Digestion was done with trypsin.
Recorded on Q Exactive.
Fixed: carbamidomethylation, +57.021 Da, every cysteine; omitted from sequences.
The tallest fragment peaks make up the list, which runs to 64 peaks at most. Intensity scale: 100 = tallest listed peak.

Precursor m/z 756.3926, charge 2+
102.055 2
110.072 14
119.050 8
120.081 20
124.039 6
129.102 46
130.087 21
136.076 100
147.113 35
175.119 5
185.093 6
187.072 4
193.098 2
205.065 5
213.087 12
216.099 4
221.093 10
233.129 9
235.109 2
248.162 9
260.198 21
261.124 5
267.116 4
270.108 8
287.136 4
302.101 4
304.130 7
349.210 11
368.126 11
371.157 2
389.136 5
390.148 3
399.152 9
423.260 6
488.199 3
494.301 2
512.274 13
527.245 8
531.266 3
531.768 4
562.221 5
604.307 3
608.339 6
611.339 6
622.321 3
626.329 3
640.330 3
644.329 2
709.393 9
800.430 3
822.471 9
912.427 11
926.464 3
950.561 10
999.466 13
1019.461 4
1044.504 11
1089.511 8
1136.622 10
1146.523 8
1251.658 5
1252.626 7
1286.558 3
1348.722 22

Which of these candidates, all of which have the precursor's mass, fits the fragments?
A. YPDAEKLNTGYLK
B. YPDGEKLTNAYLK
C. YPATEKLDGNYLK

Answer B: YPDGEKLTNAYLK. Match counts for b and y ions: 9 for A, 15 for B and 8 for C.

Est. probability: 0.99
What each peak is: imm(Y) at 136.076, y1-H2O at 129.102, y1 at 147.113, y12 at 1348.722, y2 at 260.198, y1-NH3 at 130.087, int. PD at 213.087, y8 at 950.561, y10 at 1136.622, int. PDGE at 399.152, a2 at 233.129, y7 at 822.471, y6 at 709.393, int. PDGEK at 527.245, b10 at 1089.511, int. PDG at 270.108, int. PD-CO at 185.093, y5 at 608.339, y3 at 423.260, y11 at 1251.658, b5 at 562.221, b2 at 261.124, int. TN at 216.099, int. TNA at 287.136, int. GE at 187.072, int. DGE at 302.101, y11 2+ at 626.329, int. PDGEKL at 640.330, int. AY at 235.109, y4 at 494.301, imm(E) at 102.055
Likely co-fragmented peptide: YGM[Oxidation]FSGEDVYTTK, 2+, precursor 757.33. Ions: b2 at 221.093, y2 at 248.162, y3 at 349.210, b3 at 368.126, y4 at 512.274, y5 at 611.339, y8 at 912.427, y9 at 999.466